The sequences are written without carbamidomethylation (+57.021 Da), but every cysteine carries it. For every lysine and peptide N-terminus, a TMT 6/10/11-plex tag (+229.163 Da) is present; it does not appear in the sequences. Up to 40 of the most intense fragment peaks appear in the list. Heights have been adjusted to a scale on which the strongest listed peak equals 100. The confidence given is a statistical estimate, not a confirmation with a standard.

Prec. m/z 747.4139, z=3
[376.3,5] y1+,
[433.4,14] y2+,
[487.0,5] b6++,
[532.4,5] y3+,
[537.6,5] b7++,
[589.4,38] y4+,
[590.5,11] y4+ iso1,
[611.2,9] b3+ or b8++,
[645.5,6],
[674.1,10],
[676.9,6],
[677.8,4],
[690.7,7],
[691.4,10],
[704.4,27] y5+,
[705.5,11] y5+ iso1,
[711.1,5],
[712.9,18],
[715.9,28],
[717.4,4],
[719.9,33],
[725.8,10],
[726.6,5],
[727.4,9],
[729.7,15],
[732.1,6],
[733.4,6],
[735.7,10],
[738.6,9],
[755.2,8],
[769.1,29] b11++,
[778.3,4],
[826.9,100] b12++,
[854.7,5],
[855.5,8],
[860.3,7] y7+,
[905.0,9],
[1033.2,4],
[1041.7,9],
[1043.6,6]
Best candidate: QRPYVVTFCGVN(+0.98)GVGK (almost certain)
Formula: C95[13C]8H164N24[15N]2O27S; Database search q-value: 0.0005; Protein's organism: Homo sapiens; Observed mass: 2239.220 Da; Order taken from the database: Q1-V6, F8-C9, G10-V11

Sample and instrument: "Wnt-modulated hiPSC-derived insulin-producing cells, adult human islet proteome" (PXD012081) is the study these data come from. The sample derives from Homo sapiens. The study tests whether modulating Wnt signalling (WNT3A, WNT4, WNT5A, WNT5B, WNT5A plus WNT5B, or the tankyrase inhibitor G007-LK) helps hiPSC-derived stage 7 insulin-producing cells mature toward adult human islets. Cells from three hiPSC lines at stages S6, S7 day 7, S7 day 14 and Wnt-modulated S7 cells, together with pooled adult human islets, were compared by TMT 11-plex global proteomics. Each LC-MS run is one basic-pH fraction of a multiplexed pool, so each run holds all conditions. Recorded for this sample: run type: fraction series; material: hiPSC-derived pancreatic endocrine cells and adult pancreatic islets (mixed in TMT pool); extract: basic pH reversed-phase peptide fraction. Proteins were subjected to digestion with trypsin. Acquired on Orbitrap Fusion with CID. The fragment scans are low resolution (about ±0.5 m/z).